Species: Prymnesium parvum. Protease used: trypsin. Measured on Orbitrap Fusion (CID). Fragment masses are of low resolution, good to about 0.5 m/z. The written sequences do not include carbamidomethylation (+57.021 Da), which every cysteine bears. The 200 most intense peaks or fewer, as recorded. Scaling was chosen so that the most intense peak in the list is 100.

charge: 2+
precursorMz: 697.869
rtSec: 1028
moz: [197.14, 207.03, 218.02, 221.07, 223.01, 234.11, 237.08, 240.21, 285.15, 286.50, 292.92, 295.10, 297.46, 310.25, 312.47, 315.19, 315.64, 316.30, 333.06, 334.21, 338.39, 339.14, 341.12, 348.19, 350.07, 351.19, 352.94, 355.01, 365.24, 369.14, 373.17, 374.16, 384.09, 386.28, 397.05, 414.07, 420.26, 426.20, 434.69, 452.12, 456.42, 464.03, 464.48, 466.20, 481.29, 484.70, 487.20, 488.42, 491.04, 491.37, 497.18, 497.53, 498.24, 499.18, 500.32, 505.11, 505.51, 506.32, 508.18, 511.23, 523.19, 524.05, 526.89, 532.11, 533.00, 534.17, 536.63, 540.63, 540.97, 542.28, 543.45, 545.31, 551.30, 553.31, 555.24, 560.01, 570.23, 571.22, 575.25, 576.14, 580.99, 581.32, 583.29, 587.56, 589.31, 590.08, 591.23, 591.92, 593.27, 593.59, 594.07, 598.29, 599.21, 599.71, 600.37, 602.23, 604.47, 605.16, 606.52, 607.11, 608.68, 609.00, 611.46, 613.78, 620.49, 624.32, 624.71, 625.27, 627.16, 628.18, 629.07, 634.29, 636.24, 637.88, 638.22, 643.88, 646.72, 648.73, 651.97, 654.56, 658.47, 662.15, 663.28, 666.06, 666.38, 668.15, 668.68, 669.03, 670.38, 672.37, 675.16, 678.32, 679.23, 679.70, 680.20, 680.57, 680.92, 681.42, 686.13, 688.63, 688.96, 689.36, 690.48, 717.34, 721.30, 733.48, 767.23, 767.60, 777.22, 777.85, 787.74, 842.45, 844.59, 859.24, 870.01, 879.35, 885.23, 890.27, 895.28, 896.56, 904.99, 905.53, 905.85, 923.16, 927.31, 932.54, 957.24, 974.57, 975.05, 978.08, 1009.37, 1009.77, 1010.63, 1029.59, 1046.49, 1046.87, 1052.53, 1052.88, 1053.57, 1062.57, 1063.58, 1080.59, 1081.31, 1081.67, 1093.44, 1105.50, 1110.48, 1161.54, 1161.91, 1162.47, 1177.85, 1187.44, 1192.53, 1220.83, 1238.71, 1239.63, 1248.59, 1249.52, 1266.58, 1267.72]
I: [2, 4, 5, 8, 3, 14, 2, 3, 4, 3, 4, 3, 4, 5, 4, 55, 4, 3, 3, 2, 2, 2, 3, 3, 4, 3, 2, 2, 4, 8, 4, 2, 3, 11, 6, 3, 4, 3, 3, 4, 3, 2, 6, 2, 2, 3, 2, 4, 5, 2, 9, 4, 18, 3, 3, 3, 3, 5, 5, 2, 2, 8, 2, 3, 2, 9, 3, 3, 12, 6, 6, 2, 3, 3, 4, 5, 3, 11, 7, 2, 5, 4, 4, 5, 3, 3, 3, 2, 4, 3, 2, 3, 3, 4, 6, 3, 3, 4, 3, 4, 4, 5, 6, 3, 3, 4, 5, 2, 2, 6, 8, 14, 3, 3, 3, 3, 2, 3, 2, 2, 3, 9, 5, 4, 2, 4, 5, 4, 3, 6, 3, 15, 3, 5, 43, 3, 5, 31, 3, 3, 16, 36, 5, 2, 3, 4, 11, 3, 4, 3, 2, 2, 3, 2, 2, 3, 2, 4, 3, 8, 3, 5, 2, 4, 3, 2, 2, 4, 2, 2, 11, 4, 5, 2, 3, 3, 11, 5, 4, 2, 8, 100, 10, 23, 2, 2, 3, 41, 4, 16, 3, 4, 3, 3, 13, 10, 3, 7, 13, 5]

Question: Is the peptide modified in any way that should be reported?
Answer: Nope.

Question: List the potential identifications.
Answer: RPPISSEQNAPAK
Probability: 98%

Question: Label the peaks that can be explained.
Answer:
- y3 +PAK, 315.19
- y4 +A, 386.28
- y11^2+, 571.22
- y12 +P, 1238.71
- b5, 551.30
- b9, 1009.37
- b10 +A, 1080.59
- b10^2+, 540.97
- b12 +PA, 1248.59
- b5-NH3, 534.17
- b10-H2O, 1062.57
- b10-NH3, 1063.58
- a10, 1052.53
- prec-H2O^2+, 689.36
- y12 isotope, 1239.63

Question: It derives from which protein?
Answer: Uncharacterized protein (AB1Y20_018413, A0AB34JPW3), residues 349 to 361.

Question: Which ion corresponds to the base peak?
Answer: The m/z 1080.59 peak is b10, meaning the first 10 residues (RPPISSEQNA), charge 1+.

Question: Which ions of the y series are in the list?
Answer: y3, y4, y11 and y12.

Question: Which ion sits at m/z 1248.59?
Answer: Peak at m/z 1248.59, assigned b12: the first 12 residues (RPPISSEQNAPA), charge 1+.